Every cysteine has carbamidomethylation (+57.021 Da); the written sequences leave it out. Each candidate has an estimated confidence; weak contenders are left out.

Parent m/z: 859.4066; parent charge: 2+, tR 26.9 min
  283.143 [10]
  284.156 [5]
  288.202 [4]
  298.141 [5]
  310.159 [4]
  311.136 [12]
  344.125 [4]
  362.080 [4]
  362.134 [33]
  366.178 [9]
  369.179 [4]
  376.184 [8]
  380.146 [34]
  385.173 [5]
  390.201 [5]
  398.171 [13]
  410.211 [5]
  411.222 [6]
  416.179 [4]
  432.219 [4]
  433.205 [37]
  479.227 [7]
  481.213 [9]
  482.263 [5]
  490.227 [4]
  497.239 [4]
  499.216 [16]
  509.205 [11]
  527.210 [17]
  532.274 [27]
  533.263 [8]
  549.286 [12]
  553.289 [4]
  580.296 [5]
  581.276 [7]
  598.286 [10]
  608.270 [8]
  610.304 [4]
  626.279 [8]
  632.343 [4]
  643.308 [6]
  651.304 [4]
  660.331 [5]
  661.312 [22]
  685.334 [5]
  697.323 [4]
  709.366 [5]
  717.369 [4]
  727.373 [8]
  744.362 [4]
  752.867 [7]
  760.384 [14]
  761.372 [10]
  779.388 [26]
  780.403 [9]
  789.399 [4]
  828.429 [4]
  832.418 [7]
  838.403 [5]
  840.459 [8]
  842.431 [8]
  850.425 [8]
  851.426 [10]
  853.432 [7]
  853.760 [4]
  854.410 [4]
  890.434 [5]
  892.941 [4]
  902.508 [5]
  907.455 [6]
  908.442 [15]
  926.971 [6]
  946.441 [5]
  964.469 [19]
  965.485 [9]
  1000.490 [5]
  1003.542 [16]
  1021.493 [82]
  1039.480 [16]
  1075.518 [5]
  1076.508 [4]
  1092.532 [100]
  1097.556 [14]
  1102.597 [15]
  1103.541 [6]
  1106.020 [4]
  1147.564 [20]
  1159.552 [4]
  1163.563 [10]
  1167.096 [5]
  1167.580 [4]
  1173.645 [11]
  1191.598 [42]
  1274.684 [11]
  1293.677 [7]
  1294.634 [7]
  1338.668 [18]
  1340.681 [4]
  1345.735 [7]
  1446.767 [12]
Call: ESYFVAGGFVEVGNDK
Conf.: 99%
Calculated monoisotopic mass: 1716.7995 Da
Precursor error: -0.5 ppm
Matched intensity: 52%
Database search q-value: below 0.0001
Protein match: ATP synthase epsilon chain (atpC, Q1CX38)
Taxon: Myxococcus xanthus
Neutral mass: 1716.799 Da
Order not shown by the fragments: E1-Y3, N14-K16
Ions assigned: 376.184 is y3 +NDK, 433.205 is y4 +G, 532.274 is y5 +V, 661.312 is y6 +E, 760.384 is y7 +V, 907.455 is y8 +F, 964.469 is y9 +G, 1021.493 is y10 +G, 1092.532 is y11 +A, 1191.598 is y12 +V, 1338.668 is y13 +F, 380.146 is b3 +ESY, 527.210 is b4 +F, 626.279 is b5 +V, 697.323 is b6 +A, 416.179 is y4-NH3, 643.308 is y6-H2O, 890.434 is y8-NH3, 1075.518 is y11-NH3, 362.134 is b3-H2O, 509.205 is b4-H2O, 608.270 is b5-H2O, 1039.480 is b10-H2O, 499.216 is a4, 598.286 is a5, 398.171 is SYF internal, 497.239 is SYFV internal
Probable co-eluting peptide: VEHLTFICTPNKTDAGPTNNWMEPEAAYTK, 4+, precursor 859.65. Ions: 366.178 is b3, 411.222 is y3, 482.263 is y4, 727.373 is b6, 779.388 is y7, 840.459 is b7, 908.442 is y8, 1000.490 is b8

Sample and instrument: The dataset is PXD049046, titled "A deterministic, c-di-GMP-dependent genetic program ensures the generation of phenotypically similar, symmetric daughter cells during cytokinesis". The sample was prepared from Myxococcus xanthus. The study asks how the diguanylate cyclase DmxA is recruited to the cell division site in Myxococcus xanthus and how its cytokinesis-timed c-di-GMP burst yields phenotypically similar daughter cells. Proximity labelling with miniTurbo-tagged baits (DmxA, FtsK) versus an sfGFP-miniTurbo control was used in cephalexin-treated cells to find divisome partners. Sample conditions: material: cells; treatment: biotin 100 µM and cephalexin 35 µg/ml; time: 4 h; medium: 1% CTT liquid medium; extract: streptavidin enrichment of biotinylated proteins, on-bead tryptic digest. Proteolysis: trypsin. Precursors were fragmented using HCD; instrument: Orbitrap Exploris 480.